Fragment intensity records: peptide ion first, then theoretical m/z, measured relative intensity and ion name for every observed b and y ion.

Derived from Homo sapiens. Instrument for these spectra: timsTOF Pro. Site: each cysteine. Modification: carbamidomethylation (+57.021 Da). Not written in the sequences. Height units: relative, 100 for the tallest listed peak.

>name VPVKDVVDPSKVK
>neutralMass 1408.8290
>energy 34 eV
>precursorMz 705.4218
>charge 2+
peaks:
(296.197 11) <b3>
(424.292 37) <b4>
(539.319 24) <b5>
(558.361 100) <y5>
(638.387 37) <b6>
(673.388 66) <y6>
(772.456 9) <y7>
(852.483 47) <b8>
(871.525 22) <y8>
(986.552 37) <y9>
(1036.567 41) <b10>
(1114.647 32) <y10>
(1213.715 35) <y11>
(1263.731 37) <b12>
//

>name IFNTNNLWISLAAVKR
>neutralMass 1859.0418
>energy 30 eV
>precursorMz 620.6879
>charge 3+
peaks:
(261.160 42) <b2>
(329.224 78) <y6++>
(372.740 13) <y7++>
(375.203 33) <b3>
(429.282 9) <y8++>
(473.319 29) <y4>
(522.322 53) <y9++>
(544.357 19) <y5>
(578.864 53) <y10++>
(590.293 45) <b5>
(635.885 45) <y11++>
(657.441 22) <y6>
(692.907 72) <y12++>
(704.336 48) <b6>
(743.430 28) <y13++>
(744.473 18) <y7>
(800.452 100) <y14++>
(817.420 9) <b7>
(857.557 44) <y8>
(873.986 100) <y15++>
(1003.500 23) <b8>
(1043.636 55) <y9>
(1270.763 60) <y11>
//

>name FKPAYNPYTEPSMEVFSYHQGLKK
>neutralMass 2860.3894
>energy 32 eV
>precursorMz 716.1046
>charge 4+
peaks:
(276.171 37) <b2>
(304.166 41) <b5++>
(445.313 51) <y4>
(607.324 19) <b5>
(710.431 26) <y6>
(721.367 42) <b6>
(733.877 31) <y12++>
(777.393 30) <y13++>
(825.919 59) <y14++>
(873.494 39) <y7>
(890.440 100) <y15++>
(940.964 55) <y16++>
(960.526 28) <y8>
(981.483 40) <b8>
(1022.496 19) <y17++>
(1071.022 39) <y18++>
(1107.595 24) <y9>
(1206.663 22) <y10>
//

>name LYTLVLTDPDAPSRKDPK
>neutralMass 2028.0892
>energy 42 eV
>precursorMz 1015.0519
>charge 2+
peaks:
(590.355 15) <b5>
(804.487 90) <b7>
(827.473 62) <y7>
(898.510 63) <y8>
(919.513 100) <b8>
(1016.566 62) <b9>
(1110.590 63) <y10>
(1225.617 17) <y11>
(1439.749 85) <y13>
//